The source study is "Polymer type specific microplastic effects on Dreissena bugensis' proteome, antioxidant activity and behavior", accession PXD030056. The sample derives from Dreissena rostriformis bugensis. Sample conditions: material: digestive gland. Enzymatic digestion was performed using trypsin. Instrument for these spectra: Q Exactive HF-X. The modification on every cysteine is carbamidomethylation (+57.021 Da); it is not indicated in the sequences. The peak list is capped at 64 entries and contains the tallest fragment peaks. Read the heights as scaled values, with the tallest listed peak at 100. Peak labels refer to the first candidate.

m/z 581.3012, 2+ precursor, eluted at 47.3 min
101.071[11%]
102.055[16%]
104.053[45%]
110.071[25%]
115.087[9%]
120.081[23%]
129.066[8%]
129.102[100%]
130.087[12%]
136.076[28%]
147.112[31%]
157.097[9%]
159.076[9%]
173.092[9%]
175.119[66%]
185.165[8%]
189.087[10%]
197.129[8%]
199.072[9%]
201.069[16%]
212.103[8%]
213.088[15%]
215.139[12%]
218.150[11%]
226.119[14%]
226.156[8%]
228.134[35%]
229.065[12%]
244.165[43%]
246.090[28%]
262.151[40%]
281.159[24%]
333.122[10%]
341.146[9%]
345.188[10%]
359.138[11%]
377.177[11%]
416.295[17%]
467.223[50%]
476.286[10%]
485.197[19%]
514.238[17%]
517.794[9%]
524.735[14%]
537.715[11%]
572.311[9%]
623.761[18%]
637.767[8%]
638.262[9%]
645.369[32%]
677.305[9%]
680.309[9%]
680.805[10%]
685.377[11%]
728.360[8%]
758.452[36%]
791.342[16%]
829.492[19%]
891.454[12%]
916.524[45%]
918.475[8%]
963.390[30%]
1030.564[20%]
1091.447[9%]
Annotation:
175.119  y1 +R
416.295  y3 +LK
645.369  y5 +ND
758.452  y6 +L
829.492  y7 +A
916.524  y8 +S
1030.564  y9 +N
246.090  b2 +MN
333.122  b3 +S
229.065  b2-NH3
104.053  imm M
Possible identities: {"MNSALNDLKR": 0.90}
Mods: none
Chemical formula: C47H84N16O16S
Error: -8.0 ppm
Backbone bonds with an ion: 7 of 9
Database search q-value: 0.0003
Stretches of unproven order: N6-D7, L8-K9